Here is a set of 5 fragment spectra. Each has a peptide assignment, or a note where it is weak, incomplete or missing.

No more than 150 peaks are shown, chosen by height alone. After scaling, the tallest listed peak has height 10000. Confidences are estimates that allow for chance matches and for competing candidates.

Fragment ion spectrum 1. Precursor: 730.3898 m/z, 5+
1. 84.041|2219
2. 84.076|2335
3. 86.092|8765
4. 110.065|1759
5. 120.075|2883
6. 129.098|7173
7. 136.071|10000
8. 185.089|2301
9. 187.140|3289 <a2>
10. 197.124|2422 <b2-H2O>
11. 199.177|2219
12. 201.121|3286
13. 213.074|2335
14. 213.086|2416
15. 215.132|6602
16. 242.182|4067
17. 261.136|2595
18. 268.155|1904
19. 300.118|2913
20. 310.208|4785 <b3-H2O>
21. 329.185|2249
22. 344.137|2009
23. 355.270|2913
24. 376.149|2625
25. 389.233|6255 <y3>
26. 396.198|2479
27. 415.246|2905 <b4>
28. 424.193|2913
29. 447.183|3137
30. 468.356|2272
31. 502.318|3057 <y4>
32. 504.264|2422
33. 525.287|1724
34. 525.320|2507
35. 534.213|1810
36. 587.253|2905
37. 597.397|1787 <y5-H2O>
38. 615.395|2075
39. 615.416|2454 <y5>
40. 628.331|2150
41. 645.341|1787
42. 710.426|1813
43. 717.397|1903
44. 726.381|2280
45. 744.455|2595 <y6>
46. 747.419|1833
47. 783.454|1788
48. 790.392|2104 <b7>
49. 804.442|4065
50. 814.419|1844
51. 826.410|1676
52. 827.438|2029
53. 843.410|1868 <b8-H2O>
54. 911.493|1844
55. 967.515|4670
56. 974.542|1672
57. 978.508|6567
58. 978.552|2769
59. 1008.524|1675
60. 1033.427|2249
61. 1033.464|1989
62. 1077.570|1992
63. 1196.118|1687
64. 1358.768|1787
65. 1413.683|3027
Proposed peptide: LTISPDYAYGATGHPGIIPPHATLVFDVELLKLE
P(correct): 0.60
Precursor neutral mass: 3646.913 Da

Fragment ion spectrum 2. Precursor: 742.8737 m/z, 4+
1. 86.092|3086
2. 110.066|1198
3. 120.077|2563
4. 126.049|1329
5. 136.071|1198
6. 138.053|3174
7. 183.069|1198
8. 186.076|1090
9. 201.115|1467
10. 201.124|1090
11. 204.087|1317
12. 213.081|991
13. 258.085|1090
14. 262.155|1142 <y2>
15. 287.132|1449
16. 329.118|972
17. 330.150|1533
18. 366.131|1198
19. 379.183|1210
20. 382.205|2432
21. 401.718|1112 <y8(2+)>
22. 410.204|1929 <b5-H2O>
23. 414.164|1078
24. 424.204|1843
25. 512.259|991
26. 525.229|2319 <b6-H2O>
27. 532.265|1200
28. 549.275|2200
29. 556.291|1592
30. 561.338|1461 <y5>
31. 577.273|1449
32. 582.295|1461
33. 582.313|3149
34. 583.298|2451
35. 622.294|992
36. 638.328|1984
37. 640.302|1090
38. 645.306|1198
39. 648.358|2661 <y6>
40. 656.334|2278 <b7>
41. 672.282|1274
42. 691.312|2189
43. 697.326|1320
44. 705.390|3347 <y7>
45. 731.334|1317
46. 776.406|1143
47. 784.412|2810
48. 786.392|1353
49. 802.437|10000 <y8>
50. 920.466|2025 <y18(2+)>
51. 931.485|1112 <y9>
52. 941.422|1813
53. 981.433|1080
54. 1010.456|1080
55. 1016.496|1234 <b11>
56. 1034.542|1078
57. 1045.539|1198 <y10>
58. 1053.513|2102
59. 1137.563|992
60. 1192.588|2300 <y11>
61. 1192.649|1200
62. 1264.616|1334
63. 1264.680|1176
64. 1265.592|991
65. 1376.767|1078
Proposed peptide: EAGGIDLFVGGIGPDGHIAFNEPGSSLVSR
P(correct): 0.90
Precursor mass error: -2.3 ppm
From protein: Glucosamine-6-phosphate deaminase 2 (GNPDA2, Q8TDQ7)
Precursor neutral mass: 2967.466 Da

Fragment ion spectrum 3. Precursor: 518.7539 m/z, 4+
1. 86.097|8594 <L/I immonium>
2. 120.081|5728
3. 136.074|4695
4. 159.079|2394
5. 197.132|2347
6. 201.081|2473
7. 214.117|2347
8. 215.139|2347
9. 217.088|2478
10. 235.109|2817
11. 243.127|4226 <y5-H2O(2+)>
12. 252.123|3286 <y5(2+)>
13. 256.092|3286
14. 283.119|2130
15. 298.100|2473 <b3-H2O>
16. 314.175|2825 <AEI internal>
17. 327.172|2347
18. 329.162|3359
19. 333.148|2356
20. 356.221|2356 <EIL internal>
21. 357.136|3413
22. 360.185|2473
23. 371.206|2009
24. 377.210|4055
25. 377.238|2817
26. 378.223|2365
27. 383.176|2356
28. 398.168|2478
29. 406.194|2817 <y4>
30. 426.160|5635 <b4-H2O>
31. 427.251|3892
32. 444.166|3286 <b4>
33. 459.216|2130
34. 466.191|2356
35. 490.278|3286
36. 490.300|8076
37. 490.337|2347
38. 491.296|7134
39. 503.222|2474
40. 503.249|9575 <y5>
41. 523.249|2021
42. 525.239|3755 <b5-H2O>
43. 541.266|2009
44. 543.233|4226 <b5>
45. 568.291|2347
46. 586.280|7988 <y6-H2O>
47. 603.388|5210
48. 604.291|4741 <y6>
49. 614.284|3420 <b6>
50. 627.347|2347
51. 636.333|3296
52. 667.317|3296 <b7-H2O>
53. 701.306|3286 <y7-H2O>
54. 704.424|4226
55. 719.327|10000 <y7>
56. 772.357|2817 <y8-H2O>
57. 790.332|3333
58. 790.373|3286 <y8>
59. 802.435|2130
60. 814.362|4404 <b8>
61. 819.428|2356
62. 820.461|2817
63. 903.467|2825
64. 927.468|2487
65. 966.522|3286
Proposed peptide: EDAQVAAEILEIADTPSGDK
P(correct): 0.90
Precursor mass error: -4.4 ppm
From protein: Annexin A6 (ANXA6, P08133)
Precursor neutral mass: 2070.986 Da

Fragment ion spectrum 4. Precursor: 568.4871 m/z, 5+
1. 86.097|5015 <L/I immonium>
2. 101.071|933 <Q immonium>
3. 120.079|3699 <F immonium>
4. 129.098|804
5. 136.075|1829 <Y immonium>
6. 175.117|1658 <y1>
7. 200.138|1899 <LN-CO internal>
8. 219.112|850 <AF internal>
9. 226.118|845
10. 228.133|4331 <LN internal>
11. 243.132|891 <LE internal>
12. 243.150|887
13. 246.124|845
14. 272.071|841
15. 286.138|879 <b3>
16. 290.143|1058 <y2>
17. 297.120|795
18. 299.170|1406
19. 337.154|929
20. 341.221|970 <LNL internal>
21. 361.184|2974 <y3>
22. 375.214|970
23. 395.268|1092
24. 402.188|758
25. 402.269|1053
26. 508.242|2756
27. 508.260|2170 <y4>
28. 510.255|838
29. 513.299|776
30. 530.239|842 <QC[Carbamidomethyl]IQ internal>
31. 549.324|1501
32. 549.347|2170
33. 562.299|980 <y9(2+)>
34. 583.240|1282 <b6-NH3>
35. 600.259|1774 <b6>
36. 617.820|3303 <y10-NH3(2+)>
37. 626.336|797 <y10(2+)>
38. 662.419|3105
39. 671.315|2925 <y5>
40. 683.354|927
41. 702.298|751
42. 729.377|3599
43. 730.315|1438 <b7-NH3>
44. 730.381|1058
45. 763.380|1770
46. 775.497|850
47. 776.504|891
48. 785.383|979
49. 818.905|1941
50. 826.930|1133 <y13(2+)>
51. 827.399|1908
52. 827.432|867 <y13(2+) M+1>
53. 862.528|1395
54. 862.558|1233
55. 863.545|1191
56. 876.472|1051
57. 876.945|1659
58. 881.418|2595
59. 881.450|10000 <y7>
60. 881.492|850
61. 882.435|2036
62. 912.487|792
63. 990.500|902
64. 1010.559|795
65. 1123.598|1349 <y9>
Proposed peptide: GDLENAFLNLVQC[Carbamidomethyl]IQNKPLYFADR
P(correct): 0.90
Precursor mass error: -6.3 ppm
From protein: Annexin A2 (ANXA2, P07355)
Precursor neutral mass: 2837.399 Da

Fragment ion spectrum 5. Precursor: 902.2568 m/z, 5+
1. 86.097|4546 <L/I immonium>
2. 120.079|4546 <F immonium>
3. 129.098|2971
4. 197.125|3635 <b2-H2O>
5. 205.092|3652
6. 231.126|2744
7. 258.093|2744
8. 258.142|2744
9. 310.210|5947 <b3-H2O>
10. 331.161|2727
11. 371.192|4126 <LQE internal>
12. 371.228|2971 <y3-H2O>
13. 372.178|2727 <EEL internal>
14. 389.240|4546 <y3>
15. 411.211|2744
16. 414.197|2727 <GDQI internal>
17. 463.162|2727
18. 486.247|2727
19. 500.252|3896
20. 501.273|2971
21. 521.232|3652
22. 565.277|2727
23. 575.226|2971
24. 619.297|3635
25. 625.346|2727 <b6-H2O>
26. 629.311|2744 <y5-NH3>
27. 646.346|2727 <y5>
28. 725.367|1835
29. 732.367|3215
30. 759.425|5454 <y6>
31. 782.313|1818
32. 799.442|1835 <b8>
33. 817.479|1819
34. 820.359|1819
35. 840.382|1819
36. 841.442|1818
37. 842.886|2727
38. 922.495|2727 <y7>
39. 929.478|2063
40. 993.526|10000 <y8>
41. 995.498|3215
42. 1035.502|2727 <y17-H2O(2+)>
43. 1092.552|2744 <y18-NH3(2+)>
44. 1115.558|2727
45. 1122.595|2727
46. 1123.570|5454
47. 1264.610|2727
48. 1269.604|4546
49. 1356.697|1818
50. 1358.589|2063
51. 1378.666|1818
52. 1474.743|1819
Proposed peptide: LTIVDTVGFGDQINKDDSYKPIVEYIDAQFEAYLQEELK
P(correct): 0.60
Precursor neutral mass: 4506.248 Da

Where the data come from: Material from Homo sapiens was analysed. Tryptic digest of 4 µg cell lysate injected directly on a 2 m, 100 µm i.d. monolithic silica C18 capillary column; 8 h gradient at 500 nL/min; TripleTOF 5600; UniProt search, 1% FDR. Digestion enzyme: trypsin. The instrument was TripleTOF 5600.